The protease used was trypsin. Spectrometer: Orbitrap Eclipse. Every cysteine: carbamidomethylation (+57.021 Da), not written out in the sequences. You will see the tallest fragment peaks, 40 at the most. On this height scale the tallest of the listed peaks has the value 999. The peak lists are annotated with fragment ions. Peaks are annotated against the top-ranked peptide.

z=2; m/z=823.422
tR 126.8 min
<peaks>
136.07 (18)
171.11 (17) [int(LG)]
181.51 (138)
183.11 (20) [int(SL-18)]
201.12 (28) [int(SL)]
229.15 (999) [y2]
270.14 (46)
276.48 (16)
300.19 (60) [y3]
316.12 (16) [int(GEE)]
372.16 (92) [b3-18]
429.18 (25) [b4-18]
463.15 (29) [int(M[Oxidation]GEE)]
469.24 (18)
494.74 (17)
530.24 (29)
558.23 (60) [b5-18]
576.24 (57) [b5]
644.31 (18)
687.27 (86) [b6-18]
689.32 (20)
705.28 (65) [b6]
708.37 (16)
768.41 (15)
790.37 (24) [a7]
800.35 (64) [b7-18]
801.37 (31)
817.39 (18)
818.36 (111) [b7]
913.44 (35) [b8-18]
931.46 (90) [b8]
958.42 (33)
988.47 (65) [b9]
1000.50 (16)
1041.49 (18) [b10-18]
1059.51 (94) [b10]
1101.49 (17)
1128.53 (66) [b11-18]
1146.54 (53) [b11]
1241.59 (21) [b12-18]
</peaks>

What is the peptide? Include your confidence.
ELM[Oxidation]GEEILGASLSAPL
Certainty: 0.99
Close rivals: n/a

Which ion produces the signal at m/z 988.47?
m/z 988.47 corresponds to b9, i.e. the first 9 residues (ELMGEEILG), charge 1+.

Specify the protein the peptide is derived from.
Leucine--tRNA ligase, cytoplasmic (LARS1, Q9P2J5), residues 351 to 366.